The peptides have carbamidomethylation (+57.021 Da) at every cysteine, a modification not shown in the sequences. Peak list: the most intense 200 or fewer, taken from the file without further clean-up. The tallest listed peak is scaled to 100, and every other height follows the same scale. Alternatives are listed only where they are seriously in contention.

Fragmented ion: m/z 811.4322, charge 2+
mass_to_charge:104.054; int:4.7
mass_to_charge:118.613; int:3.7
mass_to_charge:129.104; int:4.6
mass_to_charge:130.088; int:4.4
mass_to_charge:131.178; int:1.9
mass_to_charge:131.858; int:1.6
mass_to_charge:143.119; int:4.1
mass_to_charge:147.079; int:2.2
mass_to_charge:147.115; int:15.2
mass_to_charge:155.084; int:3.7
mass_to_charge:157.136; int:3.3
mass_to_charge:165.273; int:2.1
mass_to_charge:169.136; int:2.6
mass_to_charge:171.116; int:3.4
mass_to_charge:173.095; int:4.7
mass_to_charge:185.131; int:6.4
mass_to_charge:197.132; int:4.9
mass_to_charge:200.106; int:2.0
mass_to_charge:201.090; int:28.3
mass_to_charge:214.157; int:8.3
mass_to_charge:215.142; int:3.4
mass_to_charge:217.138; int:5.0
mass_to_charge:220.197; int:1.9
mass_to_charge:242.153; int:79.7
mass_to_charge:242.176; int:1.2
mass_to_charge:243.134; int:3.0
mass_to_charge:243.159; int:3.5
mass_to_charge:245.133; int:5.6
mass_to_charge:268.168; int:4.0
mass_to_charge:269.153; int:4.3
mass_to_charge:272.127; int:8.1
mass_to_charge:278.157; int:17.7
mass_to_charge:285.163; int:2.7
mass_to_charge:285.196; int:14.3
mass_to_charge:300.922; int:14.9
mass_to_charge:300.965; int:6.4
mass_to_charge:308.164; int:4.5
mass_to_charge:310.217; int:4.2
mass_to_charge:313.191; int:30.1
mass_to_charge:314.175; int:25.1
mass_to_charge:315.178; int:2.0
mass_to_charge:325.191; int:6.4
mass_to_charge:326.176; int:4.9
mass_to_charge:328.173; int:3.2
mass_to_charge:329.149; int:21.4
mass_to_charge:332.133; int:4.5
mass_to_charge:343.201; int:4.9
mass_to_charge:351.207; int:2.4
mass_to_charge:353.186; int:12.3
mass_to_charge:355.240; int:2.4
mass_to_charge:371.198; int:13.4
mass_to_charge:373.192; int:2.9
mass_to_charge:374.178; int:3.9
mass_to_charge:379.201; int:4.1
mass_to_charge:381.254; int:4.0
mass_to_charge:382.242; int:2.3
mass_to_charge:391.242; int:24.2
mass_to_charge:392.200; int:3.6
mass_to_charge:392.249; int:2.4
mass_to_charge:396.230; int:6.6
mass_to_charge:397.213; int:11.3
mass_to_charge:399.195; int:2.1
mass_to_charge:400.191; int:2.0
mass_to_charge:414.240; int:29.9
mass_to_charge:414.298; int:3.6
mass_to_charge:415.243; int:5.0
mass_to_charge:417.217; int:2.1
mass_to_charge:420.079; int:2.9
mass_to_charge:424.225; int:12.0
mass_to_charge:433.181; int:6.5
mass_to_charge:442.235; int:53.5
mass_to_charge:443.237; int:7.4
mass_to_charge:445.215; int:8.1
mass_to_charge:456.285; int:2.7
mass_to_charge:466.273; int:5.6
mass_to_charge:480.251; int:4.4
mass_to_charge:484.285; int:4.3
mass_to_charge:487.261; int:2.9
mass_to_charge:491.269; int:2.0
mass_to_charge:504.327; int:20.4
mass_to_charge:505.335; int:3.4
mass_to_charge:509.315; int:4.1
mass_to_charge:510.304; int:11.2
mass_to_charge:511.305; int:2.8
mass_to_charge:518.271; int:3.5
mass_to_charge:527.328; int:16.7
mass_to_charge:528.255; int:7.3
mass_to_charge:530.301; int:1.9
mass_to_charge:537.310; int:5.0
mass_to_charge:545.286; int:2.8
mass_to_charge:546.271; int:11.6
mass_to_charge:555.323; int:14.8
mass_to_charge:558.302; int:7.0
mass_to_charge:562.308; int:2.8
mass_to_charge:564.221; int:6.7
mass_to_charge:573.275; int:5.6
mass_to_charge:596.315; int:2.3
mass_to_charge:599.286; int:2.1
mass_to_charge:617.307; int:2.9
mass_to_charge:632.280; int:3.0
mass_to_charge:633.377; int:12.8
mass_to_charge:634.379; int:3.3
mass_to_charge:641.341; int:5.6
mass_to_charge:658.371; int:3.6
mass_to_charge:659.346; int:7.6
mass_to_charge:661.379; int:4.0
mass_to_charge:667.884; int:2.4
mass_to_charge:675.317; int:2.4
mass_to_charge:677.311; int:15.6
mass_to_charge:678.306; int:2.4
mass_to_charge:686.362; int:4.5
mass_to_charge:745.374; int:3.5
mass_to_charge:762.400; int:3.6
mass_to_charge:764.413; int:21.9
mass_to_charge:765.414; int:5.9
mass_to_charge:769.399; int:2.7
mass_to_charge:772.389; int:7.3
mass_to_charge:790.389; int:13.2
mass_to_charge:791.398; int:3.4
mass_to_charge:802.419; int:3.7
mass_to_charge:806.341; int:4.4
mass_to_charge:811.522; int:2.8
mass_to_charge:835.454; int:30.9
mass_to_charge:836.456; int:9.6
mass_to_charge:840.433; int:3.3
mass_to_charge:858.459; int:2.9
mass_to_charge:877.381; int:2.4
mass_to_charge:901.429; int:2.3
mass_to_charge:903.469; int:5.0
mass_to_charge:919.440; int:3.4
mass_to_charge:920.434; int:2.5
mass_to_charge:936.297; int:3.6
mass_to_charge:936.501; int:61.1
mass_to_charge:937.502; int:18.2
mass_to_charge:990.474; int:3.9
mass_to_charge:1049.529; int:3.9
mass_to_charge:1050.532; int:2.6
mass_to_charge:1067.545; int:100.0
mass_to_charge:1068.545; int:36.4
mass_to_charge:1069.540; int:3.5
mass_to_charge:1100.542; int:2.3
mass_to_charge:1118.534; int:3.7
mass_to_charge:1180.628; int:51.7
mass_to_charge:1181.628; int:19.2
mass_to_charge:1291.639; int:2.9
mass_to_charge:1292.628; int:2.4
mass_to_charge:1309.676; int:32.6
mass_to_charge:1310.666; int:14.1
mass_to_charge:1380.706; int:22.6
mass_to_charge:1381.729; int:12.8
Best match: AGIAEIMTAMEILMK - very high
PTMs: none
Elemental formula: C70H124N16O21S3
Monoisotopic mass: 1620.8289 Da
Error: +12.9 ppm
Intensity explained: 70%
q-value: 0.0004
Protein: Peptidase T (pepT, A0A2R8A0R2)
Location: 145-159
Species: Carnobacterium divergens
Observed mass: 1620.850 Da
Fragment matches: 147.115 y1, 278.157 y2, 391.242 y3, 504.327 y4, 633.377 y5, 764.413 y6, 835.454 y7, 936.501 y8, 1067.545 y9, 1180.628 y10, 1309.676 y11, 1380.706 y12, 242.153 b3, 313.191 b4, 442.235 b5, 555.323 b6, 686.362 b7, 858.459 b9, 1118.534 b11, 129.104 y1-H2O, 130.088 y1-NH3, 1049.529 y9-H2O, 424.225 b5-H2O, 537.310 b6-H2O, 769.399 b8-H2O, 840.433 b9-H2O, 214.157 a3, 285.196 a4, 414.240 a5, 527.328 a6, 658.371 a7, 802.419 p-H2O 2+, 143.119 int. GI-CO, 155.084 int. TA-H2O, 157.136 int. IA-CO, 171.116 int. GI, 173.095 int. TA, 185.131 int. IA, 201.090 int. AE, 217.138 int. IM-CO, 245.133 int. IM, 314.175 int. IAE, 332.133 int. AME, 371.198 int. GIAE, 374.178 int. EIM, 433.181 int. TAME, 445.215 int. AEIM, 487.261 int. MEIL, 104.054 imm M, 243.159 b3 iso1, 315.178 int. IAE iso1, 415.243 a5 iso1, 443.237 b5 iso1, 505.335 y4 iso1, 634.379 y5 iso1, 765.414 y6 iso1, 836.456 y7 iso1, 937.502 y8 iso1, 1050.532 y9-H2O iso1, 1068.545 y9 iso1, 1069.540 y9 iso2, 1181.628 y10 iso1

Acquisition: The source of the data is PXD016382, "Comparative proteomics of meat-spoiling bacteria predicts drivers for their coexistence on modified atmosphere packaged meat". Sample conditions: material: bacterial cells; medium: meat simulation medium; time: exponential growth phase. The peptides come from proteins digested with trypsin. Acquisition: HCD on Q Exactive HF-X.